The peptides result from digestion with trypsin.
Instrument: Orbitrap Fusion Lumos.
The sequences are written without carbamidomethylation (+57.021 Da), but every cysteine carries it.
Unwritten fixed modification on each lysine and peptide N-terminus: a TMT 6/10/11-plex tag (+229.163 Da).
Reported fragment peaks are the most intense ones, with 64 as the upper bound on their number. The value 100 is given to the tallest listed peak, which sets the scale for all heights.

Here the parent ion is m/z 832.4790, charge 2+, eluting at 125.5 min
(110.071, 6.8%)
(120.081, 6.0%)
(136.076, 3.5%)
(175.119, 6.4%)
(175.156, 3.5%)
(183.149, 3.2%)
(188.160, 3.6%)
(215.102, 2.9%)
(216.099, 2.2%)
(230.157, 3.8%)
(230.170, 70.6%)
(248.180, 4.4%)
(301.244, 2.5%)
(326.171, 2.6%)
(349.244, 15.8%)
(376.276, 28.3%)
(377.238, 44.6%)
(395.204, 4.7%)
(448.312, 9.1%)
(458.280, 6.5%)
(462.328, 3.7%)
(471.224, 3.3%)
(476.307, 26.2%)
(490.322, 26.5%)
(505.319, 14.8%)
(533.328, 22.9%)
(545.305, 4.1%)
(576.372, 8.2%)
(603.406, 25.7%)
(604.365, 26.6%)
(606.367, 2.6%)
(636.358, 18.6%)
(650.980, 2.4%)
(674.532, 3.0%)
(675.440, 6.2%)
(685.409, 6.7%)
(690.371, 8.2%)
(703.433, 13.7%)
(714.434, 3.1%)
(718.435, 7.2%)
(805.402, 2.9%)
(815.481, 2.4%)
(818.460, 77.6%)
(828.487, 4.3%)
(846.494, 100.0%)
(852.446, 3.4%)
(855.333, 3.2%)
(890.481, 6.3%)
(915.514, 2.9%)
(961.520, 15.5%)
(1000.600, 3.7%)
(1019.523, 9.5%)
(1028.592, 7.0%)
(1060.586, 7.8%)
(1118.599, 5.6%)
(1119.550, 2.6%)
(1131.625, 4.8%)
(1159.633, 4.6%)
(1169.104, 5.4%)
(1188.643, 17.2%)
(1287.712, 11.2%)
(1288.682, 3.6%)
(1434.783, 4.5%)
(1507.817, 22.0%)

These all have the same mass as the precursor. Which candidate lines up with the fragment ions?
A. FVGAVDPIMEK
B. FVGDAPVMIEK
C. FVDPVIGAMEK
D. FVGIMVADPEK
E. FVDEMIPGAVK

A = FVGAVDPIMEK. Series b and y, matched ions: 19 for A, 11 for B, 10 for C, 10 for D and 7 for E.

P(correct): 99%
Assignments:
imm F	120.081
internal-VD	215.102
intact tag	230.170
internal-DPI	326.171
a1	349.244
y1	376.276
b1	377.238
a2	448.312
internal-PIME	471.224
b2	476.307
y2	505.319
b3	533.328
a4	576.372
b4	604.365
y3	636.358
a5	675.440
b5	703.433
b6	818.460
y5-H2O	828.487
y5	846.494
b7	915.514
y6	961.520
a8	1000.600
b8	1028.592
y7	1060.586
y8	1131.625
b9	1159.633
y9	1188.643
y10	1287.712
b10	1288.682